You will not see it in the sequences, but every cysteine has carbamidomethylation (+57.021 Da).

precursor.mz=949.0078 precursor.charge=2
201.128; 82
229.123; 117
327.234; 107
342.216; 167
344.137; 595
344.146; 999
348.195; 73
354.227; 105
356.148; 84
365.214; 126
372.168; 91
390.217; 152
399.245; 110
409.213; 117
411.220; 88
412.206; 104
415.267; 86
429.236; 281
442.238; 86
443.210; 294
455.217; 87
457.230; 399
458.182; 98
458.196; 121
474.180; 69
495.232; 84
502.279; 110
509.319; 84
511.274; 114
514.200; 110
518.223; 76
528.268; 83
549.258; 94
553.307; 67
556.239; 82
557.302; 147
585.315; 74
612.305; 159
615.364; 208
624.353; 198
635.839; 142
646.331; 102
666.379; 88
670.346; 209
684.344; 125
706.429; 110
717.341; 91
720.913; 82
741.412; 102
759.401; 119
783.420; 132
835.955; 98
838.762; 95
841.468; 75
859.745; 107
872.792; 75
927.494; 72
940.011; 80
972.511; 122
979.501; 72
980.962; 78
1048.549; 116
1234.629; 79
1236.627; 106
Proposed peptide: IDDLVGGLAALS(+27.99)ELHAFK
Match probability: 40%
Alternative assignments: something unlisted (confidence 60%)
Measured neutral mass: 1896.001 Da
Matched peaks:
365.214: y3
502.279: y4
615.364: y5
972.511: y8
344.146: b3
457.230: b4
670.346: b7
783.420: b8
348.195: y3-NH3
429.236: a4
940.011: prec-H2O^2

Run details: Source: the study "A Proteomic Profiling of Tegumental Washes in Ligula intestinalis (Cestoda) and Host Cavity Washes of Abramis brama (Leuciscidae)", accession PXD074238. Sample details: extract: PBS wash with protease inhibitors. Protein cleavage by trypsin. Spectra from timsTOF Pro.